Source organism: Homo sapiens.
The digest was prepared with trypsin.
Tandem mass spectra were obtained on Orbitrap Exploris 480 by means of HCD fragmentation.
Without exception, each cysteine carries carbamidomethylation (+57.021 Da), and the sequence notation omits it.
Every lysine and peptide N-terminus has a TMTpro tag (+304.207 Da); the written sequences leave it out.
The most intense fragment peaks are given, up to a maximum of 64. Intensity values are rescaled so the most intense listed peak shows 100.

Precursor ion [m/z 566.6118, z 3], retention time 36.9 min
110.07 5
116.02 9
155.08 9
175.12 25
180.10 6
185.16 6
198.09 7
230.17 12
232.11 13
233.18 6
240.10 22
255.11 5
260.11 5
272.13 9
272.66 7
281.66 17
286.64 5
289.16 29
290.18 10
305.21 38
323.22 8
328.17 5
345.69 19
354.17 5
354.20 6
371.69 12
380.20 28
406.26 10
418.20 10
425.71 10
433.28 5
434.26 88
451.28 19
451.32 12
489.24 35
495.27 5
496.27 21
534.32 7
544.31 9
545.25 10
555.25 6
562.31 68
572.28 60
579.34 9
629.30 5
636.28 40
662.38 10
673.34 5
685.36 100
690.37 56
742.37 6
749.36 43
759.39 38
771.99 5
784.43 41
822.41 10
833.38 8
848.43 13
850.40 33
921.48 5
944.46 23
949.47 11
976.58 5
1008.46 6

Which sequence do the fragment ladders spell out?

Precursor (3+) at m/z 566.6118: neutral mass 1696.814 Da.

The y series is read from the C-terminus and starts from water plus a proton (19.018):
y1 175.12: +156.10 = R
y2 289.16: +114.04 = N
y3 418.20: +129.04 = E
y4 489.24: +71.04 = A
y5 636.28: +147.04 = M(+15.99)
y6 749.36: +113.08 = L/I
y7 848.43: +99.07 = V
y8 1008.46: +160.03 = C(+57.02)
Spacing between the final y ion and MH+: 689.36 = a gap that this step does not resolve

b series, reading in from the N-terminus, initial value a proton (1.007):
b1 434.26: +433.25 = E with the terminal +304.21
b2 562.31: +128.05 = Q
b3 690.37: +128.06 = Q
b4 850.40: +160.03 = C(+57.02)
b5 949.47: +99.07 = V

The spectrum is assigned to EQQCVIM[Oxidation]AENR, calculated mass 1696.820 Da. The ladders do not distinguish L from I.

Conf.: confident, 99%
Marked peaks: 175.12 = y1; 232.11 = internal CV-CO; 260.11 = internal CV; 272.13 = y2-NH3; 289.16 = y2; 305.21 = cleaved tag; 406.26 = a1; 418.20 = y3; 434.26 = b1; 489.24 = y4; 534.32 = a2; 544.31 = b2-H2O; 562.31 = b2; 572.28 = y5-CH4SO; 636.28 = y5; 662.38 = a3; 673.34 = b3-NH3; 685.36 = y6-CH4SO; 690.37 = b3; 749.36 = y6; 784.43 = y7-CH4SO; 822.41 = a4; 833.38 = b4-NH3; 848.43 = y7; 850.40 = b4; 921.48 = a5; 944.46 = y8-CH4SO; 949.47 = b5; 1008.46 = y8